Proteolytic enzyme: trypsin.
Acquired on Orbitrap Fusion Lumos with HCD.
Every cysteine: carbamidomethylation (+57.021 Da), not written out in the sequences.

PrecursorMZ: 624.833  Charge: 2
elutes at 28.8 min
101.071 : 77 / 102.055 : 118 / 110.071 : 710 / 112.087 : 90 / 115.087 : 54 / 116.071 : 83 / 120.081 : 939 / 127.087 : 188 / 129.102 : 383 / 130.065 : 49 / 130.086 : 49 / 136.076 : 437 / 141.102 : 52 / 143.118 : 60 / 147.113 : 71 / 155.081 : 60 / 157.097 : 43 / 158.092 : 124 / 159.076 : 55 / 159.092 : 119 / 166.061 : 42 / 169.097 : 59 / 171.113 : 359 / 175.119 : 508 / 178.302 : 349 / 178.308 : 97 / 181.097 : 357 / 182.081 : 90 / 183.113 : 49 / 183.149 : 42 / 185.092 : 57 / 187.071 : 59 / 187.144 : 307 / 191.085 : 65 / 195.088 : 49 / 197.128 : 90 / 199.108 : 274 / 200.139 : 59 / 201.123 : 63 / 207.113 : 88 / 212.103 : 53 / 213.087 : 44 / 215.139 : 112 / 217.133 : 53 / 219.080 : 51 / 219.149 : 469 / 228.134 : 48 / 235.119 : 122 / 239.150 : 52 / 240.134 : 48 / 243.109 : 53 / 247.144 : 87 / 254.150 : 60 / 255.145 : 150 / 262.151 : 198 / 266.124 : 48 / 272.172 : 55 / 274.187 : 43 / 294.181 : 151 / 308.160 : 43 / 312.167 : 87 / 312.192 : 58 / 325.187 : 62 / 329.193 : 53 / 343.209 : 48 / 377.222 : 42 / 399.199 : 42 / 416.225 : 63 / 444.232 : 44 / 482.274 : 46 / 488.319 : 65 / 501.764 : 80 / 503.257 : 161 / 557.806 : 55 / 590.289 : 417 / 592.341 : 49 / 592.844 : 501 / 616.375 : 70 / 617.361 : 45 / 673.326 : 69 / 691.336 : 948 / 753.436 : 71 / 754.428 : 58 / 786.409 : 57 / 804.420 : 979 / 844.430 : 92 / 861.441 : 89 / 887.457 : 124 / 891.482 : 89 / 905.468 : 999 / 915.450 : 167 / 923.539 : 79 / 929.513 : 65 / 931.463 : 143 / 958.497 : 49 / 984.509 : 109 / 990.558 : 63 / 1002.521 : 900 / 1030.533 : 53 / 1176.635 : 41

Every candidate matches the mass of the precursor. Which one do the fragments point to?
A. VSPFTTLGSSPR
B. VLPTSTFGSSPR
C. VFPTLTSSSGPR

C, peptide VFPTLTSSSGPR.

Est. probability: 0.99
Identified fragments: 905.468 (y9); 804.420 (y8); 691.336 (y7); 120.081 (Imm-F); 1002.521 (y10); 175.119 (y1); 219.149 (a2); 590.289 (y6); 171.113 (internal PT-CO); 181.097 (internal PT-H2O); 187.144 (internal TL-CO); 199.108 (internal PT); 127.087 (internal GP-CO); 503.257 (y5); 294.181 (internal PTL-H2O); 255.145 (y2-NH3); 158.092 (y1-NH3); 887.457 (y9-H2O); 215.139 (internal TL); 984.509 (y10-H2O); 197.128 (internal TL-H2O); 112.087 (Imm-R-NH3); 247.144 (b2); 312.167 (y3-NH3); 501.764 (y10++); 673.326 (y7-H2O); 416.225 (y4); 155.081 (internal GP); 312.192 (internal PTL); 786.409 (y8-H2O); 272.172 (y2); 329.193 (y3); 444.232 (y9-H2O++); 399.199 (y4-NH3)